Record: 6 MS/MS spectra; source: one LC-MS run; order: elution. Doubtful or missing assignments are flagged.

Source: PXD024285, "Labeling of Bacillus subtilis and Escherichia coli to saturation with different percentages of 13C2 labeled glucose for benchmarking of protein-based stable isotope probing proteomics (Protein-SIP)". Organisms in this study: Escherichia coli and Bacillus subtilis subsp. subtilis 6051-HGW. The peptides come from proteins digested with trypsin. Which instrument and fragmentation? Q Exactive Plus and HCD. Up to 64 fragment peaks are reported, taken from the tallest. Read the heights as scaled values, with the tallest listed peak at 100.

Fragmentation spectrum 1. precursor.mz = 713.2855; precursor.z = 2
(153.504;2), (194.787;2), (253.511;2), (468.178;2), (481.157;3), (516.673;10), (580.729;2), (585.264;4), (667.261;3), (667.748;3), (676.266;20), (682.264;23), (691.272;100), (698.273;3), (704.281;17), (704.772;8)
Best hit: unassigned

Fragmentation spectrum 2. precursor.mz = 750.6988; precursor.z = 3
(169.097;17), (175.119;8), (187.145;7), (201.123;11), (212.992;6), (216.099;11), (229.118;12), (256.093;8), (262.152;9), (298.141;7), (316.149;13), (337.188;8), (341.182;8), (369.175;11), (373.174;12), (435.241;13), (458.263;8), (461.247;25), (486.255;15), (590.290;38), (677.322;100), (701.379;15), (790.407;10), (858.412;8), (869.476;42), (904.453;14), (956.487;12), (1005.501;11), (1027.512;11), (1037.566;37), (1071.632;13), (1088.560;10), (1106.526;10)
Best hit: none found

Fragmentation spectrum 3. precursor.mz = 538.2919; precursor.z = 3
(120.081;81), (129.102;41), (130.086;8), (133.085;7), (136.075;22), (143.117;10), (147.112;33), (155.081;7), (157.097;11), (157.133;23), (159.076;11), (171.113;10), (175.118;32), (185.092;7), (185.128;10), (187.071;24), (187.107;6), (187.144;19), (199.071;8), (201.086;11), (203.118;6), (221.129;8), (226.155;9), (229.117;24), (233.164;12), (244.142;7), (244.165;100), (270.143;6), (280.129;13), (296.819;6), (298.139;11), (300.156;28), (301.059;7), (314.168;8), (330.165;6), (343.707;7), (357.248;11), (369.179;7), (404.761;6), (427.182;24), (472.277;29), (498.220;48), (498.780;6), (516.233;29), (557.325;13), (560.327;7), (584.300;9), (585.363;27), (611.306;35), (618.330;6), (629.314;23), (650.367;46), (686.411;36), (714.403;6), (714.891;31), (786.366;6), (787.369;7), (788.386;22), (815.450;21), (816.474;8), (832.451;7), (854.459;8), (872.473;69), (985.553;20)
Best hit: SPEWSAFGIRPPLR
Assignment confidence: 75%
Fragment matches:
(120.081;81) "immonium F", (129.102;41) "?", (130.086;8) "?", (133.085;7) "?", (136.075;22) "?", (143.117;10) "?", (147.112;33) "?", (155.081;7) "?", (157.097;11) "a2", (157.133;23) "?", (159.076;11) "?", (171.113;10) "?", (175.118;32) "y1", (185.092;7) "b2", (185.128;10) "?", (187.071;24) "?", (187.107;6) "?", (187.144;19) "?", (199.071;8) "?", (201.086;11) "?", (203.118;6) "?", (221.129;8) "?", (226.155;9) "?", (229.117;24) "?", (233.164;12) "?", (244.142;7) "?", (244.165;100) "?", (270.143;6) "?", (280.129;13) "?", (296.819;6) "?", (298.139;11) "?", (300.156;28) "?", (301.059;7) "?", (314.168;8) "?", (330.165;6) "?", (343.707;7) "?", (357.248;11) "?", (369.179;7) "?", (404.761;6) "y7^2", (427.182;24) "?", (472.277;29) "?", (498.220;48) "?", (498.780;6) "?", (516.233;29) "?", (557.325;13) "y10^2", (560.327;7) "?", (584.300;9) "?", (585.363;27) "?", (611.306;35) "?", (618.330;6) "?", (629.314;23) "?", (650.367;46) "y11^2", (686.411;36) "?", (714.403;6) "?", (714.891;31) "y12^2", (786.366;6) "?", (787.369;7) "?", (788.386;22) "?", (815.450;21) "?", (816.474;8) "?", (832.451;7) "?", (854.459;8) "?", (872.473;69) "?", (985.553;20) "?"

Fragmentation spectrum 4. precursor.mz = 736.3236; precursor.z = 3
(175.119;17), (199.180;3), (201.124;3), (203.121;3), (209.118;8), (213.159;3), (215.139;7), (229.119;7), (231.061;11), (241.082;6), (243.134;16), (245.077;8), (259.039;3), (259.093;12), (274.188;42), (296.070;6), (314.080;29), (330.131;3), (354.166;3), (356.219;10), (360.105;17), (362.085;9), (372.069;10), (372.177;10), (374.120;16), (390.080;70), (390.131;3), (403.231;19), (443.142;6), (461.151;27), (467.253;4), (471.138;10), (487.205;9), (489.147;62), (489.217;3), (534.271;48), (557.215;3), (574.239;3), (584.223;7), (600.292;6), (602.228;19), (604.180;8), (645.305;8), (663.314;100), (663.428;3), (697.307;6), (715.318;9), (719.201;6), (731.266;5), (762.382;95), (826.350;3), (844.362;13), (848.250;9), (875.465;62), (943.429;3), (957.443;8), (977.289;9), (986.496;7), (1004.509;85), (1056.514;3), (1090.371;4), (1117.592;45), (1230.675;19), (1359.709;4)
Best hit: unidentified

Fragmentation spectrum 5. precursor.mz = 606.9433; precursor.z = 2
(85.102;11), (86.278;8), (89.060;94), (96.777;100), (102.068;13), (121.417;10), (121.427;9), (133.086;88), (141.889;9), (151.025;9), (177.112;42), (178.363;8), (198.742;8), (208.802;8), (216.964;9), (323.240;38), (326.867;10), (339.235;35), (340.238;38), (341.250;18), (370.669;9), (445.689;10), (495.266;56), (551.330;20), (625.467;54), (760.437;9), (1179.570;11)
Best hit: unknown

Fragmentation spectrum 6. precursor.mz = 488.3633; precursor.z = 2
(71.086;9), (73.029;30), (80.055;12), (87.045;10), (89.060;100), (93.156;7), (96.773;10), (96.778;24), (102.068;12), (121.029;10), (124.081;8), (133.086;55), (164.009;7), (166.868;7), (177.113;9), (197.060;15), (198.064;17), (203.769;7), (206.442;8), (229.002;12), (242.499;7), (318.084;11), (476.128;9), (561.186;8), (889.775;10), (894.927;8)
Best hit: none found